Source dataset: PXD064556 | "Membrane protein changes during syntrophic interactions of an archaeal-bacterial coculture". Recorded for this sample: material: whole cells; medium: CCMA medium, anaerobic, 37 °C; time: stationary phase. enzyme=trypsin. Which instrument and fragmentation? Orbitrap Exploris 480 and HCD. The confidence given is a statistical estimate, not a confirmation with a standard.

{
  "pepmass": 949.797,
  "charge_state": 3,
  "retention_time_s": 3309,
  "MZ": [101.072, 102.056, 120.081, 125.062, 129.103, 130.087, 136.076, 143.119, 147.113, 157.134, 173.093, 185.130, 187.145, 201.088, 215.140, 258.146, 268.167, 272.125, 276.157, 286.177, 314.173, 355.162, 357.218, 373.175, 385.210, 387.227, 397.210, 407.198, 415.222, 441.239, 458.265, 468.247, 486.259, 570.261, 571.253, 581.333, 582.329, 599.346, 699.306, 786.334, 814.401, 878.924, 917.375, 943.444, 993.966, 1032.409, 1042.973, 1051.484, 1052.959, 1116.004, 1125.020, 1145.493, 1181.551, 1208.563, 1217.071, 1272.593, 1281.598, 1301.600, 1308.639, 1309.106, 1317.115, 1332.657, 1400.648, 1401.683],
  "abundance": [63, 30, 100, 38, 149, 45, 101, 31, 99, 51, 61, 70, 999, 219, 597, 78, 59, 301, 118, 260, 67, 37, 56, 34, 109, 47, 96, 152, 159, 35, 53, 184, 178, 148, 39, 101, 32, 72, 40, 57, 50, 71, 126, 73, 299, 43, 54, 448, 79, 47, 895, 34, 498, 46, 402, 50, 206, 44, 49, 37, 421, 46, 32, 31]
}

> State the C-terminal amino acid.
K, lysine.

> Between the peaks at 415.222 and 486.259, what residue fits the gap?
The difference is 71.037, which corresponds to alanine (A), residue mass 71.037.

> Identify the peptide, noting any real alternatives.
1) TLAEALFDTEENIVRLDMSEYMEK 99%

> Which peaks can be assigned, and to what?
imm. E = 102.056, imm. F = 120.081, y1-H2O = 129.103, y1-NH3 = 130.087, imm. Y = 136.076, y1 = 147.113, internal LA-CO = 157.134, internal AE-CO = 173.093, internal LA = 185.130, a2 = 187.145, internal AE = 201.088, b2 = 215.140, y2-H2O = 258.146, b3-H2O = 268.167, internal AEA = 272.125, y2 = 276.157, b3 = 286.177, internal LAE = 314.173, internal LAEA = 385.210, a4 = 387.227, b4-H2O = 397.210, y3 = 407.198, b4 = 415.222, a5 = 458.265, b5-H2O = 468.247, b5 = 486.259, y4 = 570.261, b6-H2O = 581.333, b6 = 599.346, y5 = 699.306, y6 = 786.334, y13(2+) = 814.401, y14(2+) = 878.924, y7 = 917.375, y15(2+) = 943.444, y16(2+) = 993.966, y8 = 1032.409, y17-NH3(2+) = 1042.973, y17(2+) = 1051.484, y18-H2O(2+) = 1116.004, y18(2+) = 1125.020, y9 = 1145.493, y19(2+) = 1181.551, y20-NH3(2+) = 1208.563, y20(2+) = 1217.071, y21-H2O(2+) = 1272.593, y21(2+) = 1281.598, y10 = 1301.600, y22(2+) = 1317.115, y11 = 1400.648

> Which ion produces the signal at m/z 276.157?
The signal at m/z 276.157 corresponds to y2, namely the last 2 residues (EK), charge 1+.

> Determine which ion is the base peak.
m/z 187.145 corresponds to a2, i.e. the first 2 residues (TL), charge 1+, minus CO.

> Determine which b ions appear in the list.
b2, b3, b4, b5 and b6.